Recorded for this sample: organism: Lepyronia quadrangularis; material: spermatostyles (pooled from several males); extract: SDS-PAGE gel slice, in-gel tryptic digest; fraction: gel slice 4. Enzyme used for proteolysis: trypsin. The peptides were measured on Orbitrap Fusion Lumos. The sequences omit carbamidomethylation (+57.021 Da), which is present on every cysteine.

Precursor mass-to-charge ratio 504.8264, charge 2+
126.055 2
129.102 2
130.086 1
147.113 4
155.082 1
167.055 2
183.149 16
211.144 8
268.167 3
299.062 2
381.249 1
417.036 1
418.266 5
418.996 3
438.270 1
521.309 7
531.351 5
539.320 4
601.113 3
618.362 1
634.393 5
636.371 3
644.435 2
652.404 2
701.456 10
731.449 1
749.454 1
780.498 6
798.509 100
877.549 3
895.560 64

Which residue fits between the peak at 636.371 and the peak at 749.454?
The residue matching the gap of 113.083 is leucine or isoleucine (L/I), residue mass 113.084.

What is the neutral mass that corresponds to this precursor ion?
It comes to 1007.638 Da, via (m/z − 1.00728) × 2.

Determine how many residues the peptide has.
The peptide has 10 residues.

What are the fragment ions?
y1 at 147.113, y5 at 531.351, y6 at 644.435, y7 at 701.456, y8 at 798.509, y9 at 895.560, b2 at 211.144, b7 at 636.371, b8 at 749.454, y1-H2O at 129.102, y1-NH3 at 130.086, y8-H2O at 780.498, y9-H2O at 877.549, b7-H2O at 618.362, b8-H2O at 731.449, a2 at 183.149, PG internal at 155.082, PGI internal at 268.167, PGITGI internal at 539.320

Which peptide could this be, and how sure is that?
IPPGITGIIK, probability 99%

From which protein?
Uncharacterized protein (g.14766, A0A1B6F7T7, Cuerna arida), residues 212 to 221 (other genes whose proteins hold it: 1).